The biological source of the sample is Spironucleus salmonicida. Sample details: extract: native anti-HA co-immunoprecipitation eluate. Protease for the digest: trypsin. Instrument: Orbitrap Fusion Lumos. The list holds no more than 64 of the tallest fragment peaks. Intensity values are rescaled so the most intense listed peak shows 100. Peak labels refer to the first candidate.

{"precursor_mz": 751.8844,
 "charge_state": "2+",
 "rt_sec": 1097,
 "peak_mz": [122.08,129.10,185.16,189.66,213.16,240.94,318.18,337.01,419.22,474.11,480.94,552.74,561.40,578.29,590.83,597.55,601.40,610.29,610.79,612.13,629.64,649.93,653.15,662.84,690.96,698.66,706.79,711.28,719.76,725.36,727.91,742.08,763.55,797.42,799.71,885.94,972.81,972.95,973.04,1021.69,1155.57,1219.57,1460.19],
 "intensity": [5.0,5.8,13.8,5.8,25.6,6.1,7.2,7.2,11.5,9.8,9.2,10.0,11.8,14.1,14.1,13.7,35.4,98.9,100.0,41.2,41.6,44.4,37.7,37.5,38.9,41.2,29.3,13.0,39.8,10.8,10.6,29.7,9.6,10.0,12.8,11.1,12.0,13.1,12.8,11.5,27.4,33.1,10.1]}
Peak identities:
| m/z | ion |
|---|---|
| 318.18 | y3 |
| 419.22 | y4 |
| 1219.57 | y11 |
| 610.29 | y11^2 |
| 213.16 | b2 |
| 129.10 | y1-H2O |
| 1155.57 | y11-CH4SO |
| 578.29 | y11-CH4SO^2 |
| 185.16 | a2 |
| 610.79 | y11^2 M+1 |
Peptide: VLAPNNM[+15.9949]QSLTGNK (confidence 0.90)
Chemical formula: C62H107N19O22S; Source protein: WD40 and SMC domain-containing protein (SS50377_12942, V6LQX5); Taxon: Spironucleus salmonicida; Measured neutral mass: 1501.754 Da; Order not shown by the fragments: V1-L2, P4-L10, G12-K14